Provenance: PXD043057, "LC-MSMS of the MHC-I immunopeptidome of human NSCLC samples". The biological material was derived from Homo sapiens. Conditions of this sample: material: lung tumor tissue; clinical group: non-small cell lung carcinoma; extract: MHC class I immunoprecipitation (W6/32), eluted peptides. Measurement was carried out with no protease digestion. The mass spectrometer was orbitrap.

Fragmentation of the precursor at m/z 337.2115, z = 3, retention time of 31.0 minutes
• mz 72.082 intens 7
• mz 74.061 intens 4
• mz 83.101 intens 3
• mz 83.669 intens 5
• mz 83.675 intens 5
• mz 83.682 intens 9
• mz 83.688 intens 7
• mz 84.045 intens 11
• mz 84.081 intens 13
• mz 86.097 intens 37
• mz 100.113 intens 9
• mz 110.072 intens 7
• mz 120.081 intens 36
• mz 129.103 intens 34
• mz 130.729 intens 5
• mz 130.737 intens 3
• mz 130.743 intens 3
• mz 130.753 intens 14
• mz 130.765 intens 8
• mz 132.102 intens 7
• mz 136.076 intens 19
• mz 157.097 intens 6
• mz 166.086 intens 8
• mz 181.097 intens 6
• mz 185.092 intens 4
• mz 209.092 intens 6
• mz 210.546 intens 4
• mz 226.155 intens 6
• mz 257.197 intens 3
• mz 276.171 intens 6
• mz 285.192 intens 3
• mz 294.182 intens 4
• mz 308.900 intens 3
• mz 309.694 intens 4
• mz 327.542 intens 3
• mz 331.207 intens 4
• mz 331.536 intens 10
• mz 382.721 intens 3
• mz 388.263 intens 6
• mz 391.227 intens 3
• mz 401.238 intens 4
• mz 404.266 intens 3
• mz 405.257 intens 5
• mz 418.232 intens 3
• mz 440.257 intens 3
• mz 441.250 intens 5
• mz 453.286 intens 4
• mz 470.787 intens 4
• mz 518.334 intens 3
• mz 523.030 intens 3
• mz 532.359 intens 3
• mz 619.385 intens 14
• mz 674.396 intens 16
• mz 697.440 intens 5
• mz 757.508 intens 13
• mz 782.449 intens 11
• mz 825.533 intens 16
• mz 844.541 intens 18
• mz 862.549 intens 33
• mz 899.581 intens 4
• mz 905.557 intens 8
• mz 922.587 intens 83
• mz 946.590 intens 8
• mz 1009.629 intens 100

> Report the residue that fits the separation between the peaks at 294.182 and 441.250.
The distance between the peaks is 147.068, which fits the residue mass of phenylalanine (F), 147.068.

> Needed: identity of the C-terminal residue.
The residue is phenylalanine (F).

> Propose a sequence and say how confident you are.
SPKKKFKF (near certain, 99%)

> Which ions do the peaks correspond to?
imm. K-NH3	84.081
imm. F	120.081
b3^2	157.097
y1	166.086
b2	185.092
y2-H2O	276.171
b5^2	285.192
y2	294.182
precursor-H2O^3	331.207
precursor-NH3^3	331.536
int KKF	404.266
y3	441.250
y7-NH3^2	453.286
int KKKF	532.359
y5	697.440
int PKKKFK	757.508
y6	825.533
b7	844.541
y7-NH3	905.557
y7	922.587

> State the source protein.
Sickle tail protein homolog (KIAA1217, Q5T5P2), residues 1568 to 1575.

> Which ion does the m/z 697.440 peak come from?
Assignment for m/z 697.440: y5, i.e. the last 5 residues (KKFKF), charge 1+.

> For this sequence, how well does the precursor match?
Calculated m/z 337.2113 implies an error of +0.6 ppm.

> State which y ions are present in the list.
y1, y2, y3, y5, y6 and y7.